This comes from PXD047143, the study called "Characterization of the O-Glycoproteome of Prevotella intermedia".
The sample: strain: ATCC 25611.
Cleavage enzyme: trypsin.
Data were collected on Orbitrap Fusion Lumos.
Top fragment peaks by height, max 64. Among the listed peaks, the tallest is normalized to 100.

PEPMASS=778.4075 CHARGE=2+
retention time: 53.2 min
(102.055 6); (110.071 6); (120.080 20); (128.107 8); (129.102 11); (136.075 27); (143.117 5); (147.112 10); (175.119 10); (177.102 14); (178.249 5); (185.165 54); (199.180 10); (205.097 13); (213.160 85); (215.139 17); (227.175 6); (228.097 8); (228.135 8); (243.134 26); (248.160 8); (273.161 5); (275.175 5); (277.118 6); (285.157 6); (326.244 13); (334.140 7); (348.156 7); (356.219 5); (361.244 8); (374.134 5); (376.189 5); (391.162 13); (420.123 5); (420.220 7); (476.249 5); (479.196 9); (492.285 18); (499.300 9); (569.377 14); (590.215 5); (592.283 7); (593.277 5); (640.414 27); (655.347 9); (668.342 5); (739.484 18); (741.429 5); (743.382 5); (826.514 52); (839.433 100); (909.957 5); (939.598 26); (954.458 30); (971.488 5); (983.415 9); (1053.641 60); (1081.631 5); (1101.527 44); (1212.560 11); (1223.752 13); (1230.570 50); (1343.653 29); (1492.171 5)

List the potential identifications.
VLIEFDPSYMLTK - very strong, 99%

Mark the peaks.
147.112 y1
248.160 y2
361.244 y3
492.285 y4
655.347 y5
839.433 y7
420.220 y7²⁺
954.458 y8
1101.527 y9
1230.570 y10
1343.653 y11
213.160 b2
326.244 b3
129.102 y1-H2O
1212.560 y10-H2O
185.165 a2
199.180 LI-CO internal
215.139 LT internal
227.175 LI internal
243.134 IE internal
277.118 EF internal
348.156 PSY internal
356.219 LIE internal
479.196 PSYM internal
592.283 PSYML internal
102.055 E immonium
120.080 F immonium
136.075 Y immonium
Likely co-fragmented peptide: GFEGINLSVAPLALR [z=2] - y1 175.119, b2 205.097, b3 334.140, b4 391.162, y5 569.377, y6 640.414, y7 739.484, y8 826.514, y9 939.598, y10 1053.641, y12 1223.752